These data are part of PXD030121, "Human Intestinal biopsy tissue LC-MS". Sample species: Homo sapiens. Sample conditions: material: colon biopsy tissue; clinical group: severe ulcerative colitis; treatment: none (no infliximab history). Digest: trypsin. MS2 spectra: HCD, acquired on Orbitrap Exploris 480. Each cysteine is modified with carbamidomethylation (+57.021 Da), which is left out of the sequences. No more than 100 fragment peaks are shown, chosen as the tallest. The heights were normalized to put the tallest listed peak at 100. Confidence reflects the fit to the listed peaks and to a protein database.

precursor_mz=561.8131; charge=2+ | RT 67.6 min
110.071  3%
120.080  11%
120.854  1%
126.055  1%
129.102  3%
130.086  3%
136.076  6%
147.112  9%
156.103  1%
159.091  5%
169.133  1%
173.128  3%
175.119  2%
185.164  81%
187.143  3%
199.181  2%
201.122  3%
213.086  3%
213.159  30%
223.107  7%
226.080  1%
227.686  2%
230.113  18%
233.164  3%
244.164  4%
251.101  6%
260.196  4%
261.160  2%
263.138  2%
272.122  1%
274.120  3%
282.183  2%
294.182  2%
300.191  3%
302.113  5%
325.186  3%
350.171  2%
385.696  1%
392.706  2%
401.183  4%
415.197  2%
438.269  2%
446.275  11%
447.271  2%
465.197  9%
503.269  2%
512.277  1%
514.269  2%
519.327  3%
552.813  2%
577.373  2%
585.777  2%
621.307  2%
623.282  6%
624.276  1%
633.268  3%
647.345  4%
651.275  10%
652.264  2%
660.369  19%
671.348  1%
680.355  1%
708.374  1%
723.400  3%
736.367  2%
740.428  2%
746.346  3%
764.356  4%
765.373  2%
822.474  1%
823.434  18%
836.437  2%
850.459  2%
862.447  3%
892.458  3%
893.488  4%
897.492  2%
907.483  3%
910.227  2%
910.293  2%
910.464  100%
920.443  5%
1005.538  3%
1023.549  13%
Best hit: VLSYVDWIK (confidence 0.99)
Formula: C55H83N11O14
Mass error: -0.4 ppm
Intensity explained: 70%
Backbone bonds with an ion: 7 of 8
From protein: Complement C1r subcomponent-like protein (C1RL, Q9NZP8)
Location: 472-480
Organism: Homo sapiens
Residues whose order the peaks leave open: V5-D6
Fragment ions: 910.464 y7, 185.164 a2, 213.159 b2, 660.369 y5, 823.434 y6, 1023.549 y8, 446.275 y3, 147.112 y1, 465.197 internal SYVD, 223.107 internal SY-CO, 251.101 internal SY, 136.076 Y immonium, 159.091 W immonium, 302.113 internal DW, 260.196 y2, 401.183 internal VDW, 274.120 internal DW-CO, 129.102 y1-H2O, 173.128 internal LS-CO, 1005.538 y8-H2O, 300.191 b3, 201.122 internal LS, 892.458 y7-H2O, 130.086 y1-NH3, 415.197 internal DWI, 503.269 y8-H2O++, 263.138 internal YV, 282.183 b3-H2O, 350.171 internal SYV, 512.277 y8++